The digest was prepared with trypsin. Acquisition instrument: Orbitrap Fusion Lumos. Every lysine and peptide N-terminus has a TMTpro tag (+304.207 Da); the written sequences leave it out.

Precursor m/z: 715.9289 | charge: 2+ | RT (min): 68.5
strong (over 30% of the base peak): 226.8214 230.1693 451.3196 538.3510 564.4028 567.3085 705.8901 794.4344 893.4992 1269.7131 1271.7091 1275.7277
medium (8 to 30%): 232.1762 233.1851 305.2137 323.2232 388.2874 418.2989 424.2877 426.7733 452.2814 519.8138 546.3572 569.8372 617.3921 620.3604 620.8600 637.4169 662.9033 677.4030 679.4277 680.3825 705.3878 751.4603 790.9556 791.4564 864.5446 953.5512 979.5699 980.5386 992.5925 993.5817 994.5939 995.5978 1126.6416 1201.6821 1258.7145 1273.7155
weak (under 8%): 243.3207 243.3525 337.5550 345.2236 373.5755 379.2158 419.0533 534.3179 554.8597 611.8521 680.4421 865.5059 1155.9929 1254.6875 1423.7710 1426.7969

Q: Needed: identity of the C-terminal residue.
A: It is lysine (K).

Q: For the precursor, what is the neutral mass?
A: M = (m/z − 1.00728) × 2 = 1429.843 Da.

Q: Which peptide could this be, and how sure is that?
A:
- FDLNVSK: almost certain, 99%

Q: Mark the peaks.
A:
y1: 451.32
y2: 538.35
y3: 637.42
y4: 751.46
y5: 864.54
y6: 979.57
b1: 452.28
b2: 567.31
b4: 794.43
b5: 893.50
b6: 980.54
a1: 424.29
a5: 865.51
intact tag: 305.21

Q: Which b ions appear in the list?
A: b1, b2, b4, b5 and b6.